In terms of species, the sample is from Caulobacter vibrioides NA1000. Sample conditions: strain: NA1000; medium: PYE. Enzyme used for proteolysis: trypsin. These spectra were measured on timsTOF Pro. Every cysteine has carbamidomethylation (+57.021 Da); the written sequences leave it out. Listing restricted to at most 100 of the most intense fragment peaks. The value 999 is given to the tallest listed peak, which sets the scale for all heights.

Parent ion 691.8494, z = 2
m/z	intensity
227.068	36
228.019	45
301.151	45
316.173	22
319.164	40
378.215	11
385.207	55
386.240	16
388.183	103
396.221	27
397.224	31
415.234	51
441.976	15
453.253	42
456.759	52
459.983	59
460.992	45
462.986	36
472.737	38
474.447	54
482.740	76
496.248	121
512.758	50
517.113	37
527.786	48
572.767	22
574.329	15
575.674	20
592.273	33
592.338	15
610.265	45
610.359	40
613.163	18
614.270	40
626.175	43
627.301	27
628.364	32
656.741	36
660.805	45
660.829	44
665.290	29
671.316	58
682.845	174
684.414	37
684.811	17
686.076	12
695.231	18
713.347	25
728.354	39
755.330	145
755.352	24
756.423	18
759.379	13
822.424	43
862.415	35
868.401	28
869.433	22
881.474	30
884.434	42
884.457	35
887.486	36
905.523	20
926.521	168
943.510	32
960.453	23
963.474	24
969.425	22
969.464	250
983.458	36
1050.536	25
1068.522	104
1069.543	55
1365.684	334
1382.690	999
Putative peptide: EGKVTLSGDASYR (confidence 90%)
Calculated mass: 1381.6838 Da; Protein: TonB-dependent receptor (CCNA_00858, A0A0H3C6P3); Organism: Caulobacter vibrioides; Precursor neutral mass: 1381.684 Da
Matched peaks:
internal-GKVT 386.240
b4-H2O+ 396.221
y4+ 496.248
b6-H2O+ 610.359
b6+ 628.364
precursor-H2O++ 682.845
y7+ 755.330
y8+ 868.401
b9-H2O+ 869.433
y9+ 969.464
y10-H2O+ 1050.536
y10+ 1068.522
precursor+ 1382.690